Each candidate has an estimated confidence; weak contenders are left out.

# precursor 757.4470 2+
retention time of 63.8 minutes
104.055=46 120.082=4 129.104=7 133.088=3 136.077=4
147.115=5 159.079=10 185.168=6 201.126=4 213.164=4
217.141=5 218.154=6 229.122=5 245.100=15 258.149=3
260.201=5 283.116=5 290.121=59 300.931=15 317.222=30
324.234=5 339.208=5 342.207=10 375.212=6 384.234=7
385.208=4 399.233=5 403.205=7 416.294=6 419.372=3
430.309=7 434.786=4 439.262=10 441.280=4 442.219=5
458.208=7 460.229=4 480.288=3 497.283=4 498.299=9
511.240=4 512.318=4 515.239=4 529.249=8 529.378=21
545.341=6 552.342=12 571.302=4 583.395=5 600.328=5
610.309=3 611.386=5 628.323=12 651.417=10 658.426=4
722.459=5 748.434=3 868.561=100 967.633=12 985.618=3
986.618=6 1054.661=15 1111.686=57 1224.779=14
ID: TGMLGSVPIIDLVAK
Confidence: almost certain, 99%
Mods: none; Precursor error: +13.8 ppm; Share of listed intensity explained: 72%; Bonds covered: 12 of 14; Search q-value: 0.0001; Protein's organism: Carnobacterium maltaromaticum
Peak identities:
147.115,y1
218.154,y2
317.222,y3
430.309,y4
545.341,y5
658.426,y6
868.561,y8
434.786,y8++
967.633,y9
1054.661,y10
1111.686,y11
1224.779,y12
159.079,b2
290.121,b3
403.205,b4
460.229,b5
129.104,y1-H2O
201.126,y2-NH3
442.219,b5-H2O
529.249,b6-H2O
628.323,b7-H2O
375.212,a4
748.434,p-H2O++
185.168,internal LV-CO
213.164,internal LV
229.122,internal ID
258.149,internal LGS
324.234,internal PII
342.207,internal IID
439.262,internal PIID
441.280,internal IDLV
651.417,internal PIIDLV
104.055,M immonium

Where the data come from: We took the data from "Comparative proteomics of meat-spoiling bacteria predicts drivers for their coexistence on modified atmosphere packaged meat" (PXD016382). Sample details: material: bacterial cells; medium: meat simulation medium; time: exponential growth phase. Proteins were subjected to digestion with trypsin. Recorded with HCD fragmentation (instrument: Q Exactive HF-X).